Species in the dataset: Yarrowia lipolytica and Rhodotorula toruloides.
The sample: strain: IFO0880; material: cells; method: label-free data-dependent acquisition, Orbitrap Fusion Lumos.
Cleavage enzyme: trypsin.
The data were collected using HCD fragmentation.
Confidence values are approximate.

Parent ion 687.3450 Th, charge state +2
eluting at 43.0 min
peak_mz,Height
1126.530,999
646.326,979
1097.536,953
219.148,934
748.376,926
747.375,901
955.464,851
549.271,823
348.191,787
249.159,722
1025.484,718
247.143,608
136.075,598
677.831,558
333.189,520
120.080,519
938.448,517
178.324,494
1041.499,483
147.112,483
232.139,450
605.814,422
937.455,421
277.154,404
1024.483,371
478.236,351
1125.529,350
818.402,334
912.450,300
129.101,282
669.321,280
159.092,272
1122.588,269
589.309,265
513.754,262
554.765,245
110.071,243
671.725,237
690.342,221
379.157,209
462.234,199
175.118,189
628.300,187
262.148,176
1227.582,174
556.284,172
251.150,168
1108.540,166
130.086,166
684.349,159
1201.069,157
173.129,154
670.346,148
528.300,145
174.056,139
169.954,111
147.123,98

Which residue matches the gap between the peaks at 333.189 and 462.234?
The spacing of 129.045 matches glutamate (E), whose residue mass is 129.043.

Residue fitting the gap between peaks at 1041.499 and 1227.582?
The gap comes to 186.083. The residue that fits is tryptophan (W), residue mass 186.079.

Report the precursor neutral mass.
The neutral mass is 1372.675 Da, from (m/z − 1.00728) × 2.

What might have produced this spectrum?
* YLAAHQIDEWK - almost certain

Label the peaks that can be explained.
m/z 110.071: imm. H
m/z 129.101: y1-H2O
m/z 130.086: y1-NH3
m/z 136.075: imm. Y
m/z 147.112: y1
m/z 159.092: imm. W
m/z 249.159: a2
m/z 277.154: b2
m/z 333.189: y2
m/z 348.191: b3
m/z 462.234: y3
m/z 478.236: y7++
m/z 513.754: y8++
m/z 549.271: y9++
m/z 556.284: b5
m/z 605.814: y10++
m/z 684.349: b6
m/z 690.342: y5
m/z 818.402: y6
m/z 912.450: b8
m/z 937.455: y7-H2O
m/z 938.448: y7-NH3
m/z 955.464: y7
m/z 1024.483: b9-NH3
m/z 1041.499: b9
m/z 1097.536: y9
m/z 1227.582: b10

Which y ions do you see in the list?
y1, y2, y3, y5, y6, y7, y8, y9 and y10.

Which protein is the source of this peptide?
BY PROTMAP: gi|342320342|gb|EGU12283.1| EXS family protein/ERD1/XPR1/SYG1 family protein [Rhodotorula glutinis ATCC 204091] (FGENESH: predicted gene_18.33, A0A0K3CW07, Rhodotorula toruloides), residues 6 to 16 (not unique: other genes encoding it, 2).